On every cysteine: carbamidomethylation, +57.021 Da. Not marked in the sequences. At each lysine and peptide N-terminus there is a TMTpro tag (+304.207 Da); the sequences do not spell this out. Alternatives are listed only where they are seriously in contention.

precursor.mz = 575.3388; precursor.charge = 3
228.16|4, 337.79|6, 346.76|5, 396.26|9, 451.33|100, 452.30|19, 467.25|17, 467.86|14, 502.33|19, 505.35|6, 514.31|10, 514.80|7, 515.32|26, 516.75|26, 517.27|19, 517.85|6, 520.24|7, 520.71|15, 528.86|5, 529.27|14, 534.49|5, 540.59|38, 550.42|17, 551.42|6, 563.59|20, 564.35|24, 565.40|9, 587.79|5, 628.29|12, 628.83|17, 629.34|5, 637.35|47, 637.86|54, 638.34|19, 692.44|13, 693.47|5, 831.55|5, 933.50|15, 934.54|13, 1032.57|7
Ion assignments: {"y_1+ +K": 451.33, "y_2+ +L": 564.35, "y_3+ +Q": 692.44, "y_3++": 346.76, "y_4++ +V": 396.26, "b_6+": 933.50, "b_6++": 467.25, "b_7+ +V": 1032.57, "b_7++": 516.75, "b_9++ +QL": 637.35, "b_2-H2O+": 515.32, "b_9-H2O++": 628.29, "a_2+": 505.35, "y_1+ 13C": 452.30, "y_2+ 13C": 565.40, "y_3+ 13C": 693.47}
Ranked matches: {"DLDEGVVQLK": "90%"}
Modifications: only the fixed ones | Formula: C64[13C]14H132N14[15N]4O24 | Mass error: -3.9 ppm | Explained intensity: 51% | Backbone bonds with an ion: 4 of 9 | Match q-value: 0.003 | Protein's organism: Streptomyces formicae

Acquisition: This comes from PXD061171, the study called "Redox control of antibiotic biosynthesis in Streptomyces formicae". The material is from Streptomyces formicae. The sample: material: whole-cell biomass; medium: SFM agar; time: 5 days growth. Enzyme: trypsin. These are CID spectra acquired on Orbitrap Eclipse. Fragment m/z values are accurate only to about 0.5.